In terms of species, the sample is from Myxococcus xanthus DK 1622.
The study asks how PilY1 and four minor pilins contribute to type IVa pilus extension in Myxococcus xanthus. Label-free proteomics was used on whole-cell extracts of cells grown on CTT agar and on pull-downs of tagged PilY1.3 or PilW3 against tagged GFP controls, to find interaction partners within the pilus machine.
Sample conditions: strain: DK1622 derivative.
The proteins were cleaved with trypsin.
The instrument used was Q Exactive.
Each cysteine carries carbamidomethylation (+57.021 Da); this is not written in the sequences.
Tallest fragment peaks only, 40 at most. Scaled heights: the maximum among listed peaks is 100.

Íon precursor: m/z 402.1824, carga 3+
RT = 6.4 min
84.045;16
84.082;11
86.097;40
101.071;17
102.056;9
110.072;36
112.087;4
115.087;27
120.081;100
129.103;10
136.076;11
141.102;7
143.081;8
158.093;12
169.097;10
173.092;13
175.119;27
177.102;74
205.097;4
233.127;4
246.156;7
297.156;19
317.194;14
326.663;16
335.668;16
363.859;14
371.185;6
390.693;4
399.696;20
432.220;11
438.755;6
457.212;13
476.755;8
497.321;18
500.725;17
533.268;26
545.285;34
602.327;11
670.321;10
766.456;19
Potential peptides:
  GFSDGAHTDAAR: 99%
Chemical formula: C49H73N17O19
Monoisotopic mass: 1203.5269 Da
Matched intensity: 62%
Bonds covered: 10 of 11
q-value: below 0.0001
Protein's organism: Myxococcus xanthus
Observed mass: 1203.525 Da
Stretches of unproven order: G1-F2
Fragment assignments: H immonium = 110.072, R-NH3 immonium = 112.087, internal AA-CO = 115.087, F immonium = 120.081, internal AA = 143.081, y1-NH3 = 158.093, y1 = 175.119, a2 = 177.102, b2 = 205.097, y2 = 246.156, y3 = 317.194, y6-H2O^2+ = 326.663, y6^2+ = 335.668, y7^2+ = 371.185, y8-H2O^2+ = 390.693, y8^2+ = 399.696, y4 = 432.220, y9^2+ = 457.212, y10^2+ = 500.725, y5 = 533.268, y6 = 670.321